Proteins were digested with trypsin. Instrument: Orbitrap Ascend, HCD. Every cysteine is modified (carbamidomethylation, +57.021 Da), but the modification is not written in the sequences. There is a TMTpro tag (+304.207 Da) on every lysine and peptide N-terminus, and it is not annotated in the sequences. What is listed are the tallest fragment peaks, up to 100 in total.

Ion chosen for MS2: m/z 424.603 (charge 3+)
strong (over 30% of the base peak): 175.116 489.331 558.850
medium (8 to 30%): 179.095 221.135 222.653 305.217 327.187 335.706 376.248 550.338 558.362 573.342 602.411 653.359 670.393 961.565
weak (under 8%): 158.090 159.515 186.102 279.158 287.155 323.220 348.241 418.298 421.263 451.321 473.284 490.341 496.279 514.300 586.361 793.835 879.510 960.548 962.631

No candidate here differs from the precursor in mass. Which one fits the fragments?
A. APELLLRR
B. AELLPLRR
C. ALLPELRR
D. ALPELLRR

C. For the b and y ions, the match counts are 3 for A, 3 for B, 8 for C and 4 for D.

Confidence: almost certain
What each peak is: 158.090 y(1)-NH3, 175.116 y(1), 222.653 y(3)²⁺, 327.187 y(5)-NH3²⁺, 335.706 y(5)²⁺, 376.248 b(1), 489.331 b(2), 496.279 int(PELR), 573.342 y(4), 602.411 b(3), 653.359 y(5)-NH3, 670.393 y(5)